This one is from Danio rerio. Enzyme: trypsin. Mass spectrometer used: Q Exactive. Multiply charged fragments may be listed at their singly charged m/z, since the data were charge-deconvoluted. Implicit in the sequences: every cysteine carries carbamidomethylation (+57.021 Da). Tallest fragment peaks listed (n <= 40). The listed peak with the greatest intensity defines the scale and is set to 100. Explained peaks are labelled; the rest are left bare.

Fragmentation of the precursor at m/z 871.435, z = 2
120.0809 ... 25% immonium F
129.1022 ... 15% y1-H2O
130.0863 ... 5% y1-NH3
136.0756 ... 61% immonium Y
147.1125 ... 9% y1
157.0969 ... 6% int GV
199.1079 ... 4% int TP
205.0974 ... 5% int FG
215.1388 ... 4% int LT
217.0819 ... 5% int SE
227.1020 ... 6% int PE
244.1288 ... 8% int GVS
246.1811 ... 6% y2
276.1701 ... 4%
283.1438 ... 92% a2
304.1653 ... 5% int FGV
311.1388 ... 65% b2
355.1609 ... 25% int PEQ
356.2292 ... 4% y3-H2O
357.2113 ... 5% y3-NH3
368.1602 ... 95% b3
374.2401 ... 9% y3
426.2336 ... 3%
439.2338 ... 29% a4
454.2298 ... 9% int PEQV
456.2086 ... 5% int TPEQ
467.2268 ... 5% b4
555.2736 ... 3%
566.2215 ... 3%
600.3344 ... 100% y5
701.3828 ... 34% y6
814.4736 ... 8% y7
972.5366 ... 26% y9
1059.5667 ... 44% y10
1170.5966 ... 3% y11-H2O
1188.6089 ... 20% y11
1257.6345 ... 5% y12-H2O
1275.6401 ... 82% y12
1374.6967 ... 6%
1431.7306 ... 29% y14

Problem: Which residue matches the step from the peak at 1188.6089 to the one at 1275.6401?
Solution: A residue mass of 87.0320, that of serine (S), matches the observed gap of 87.0312.

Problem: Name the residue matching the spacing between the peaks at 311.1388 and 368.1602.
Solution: Difference 57.0214, in line with glycine (G) (residue mass 57.0215).

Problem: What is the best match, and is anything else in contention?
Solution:
* YFGVSESTGLTPEQVK - 0.99

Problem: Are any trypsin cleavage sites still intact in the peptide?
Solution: No site was missed.

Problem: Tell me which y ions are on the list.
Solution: y1, y2, y3, y5, y6, y7, y9, y10, y11, y12 and y14.

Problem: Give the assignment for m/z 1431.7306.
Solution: For m/z 1431.7306, the assignment is y14: the last 14 residues (GVSESTGLTPEQVK), charge 1+.

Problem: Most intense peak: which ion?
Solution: For m/z 600.3344, the assignment is y5: the last 5 residues (PEQVK), charge 1+.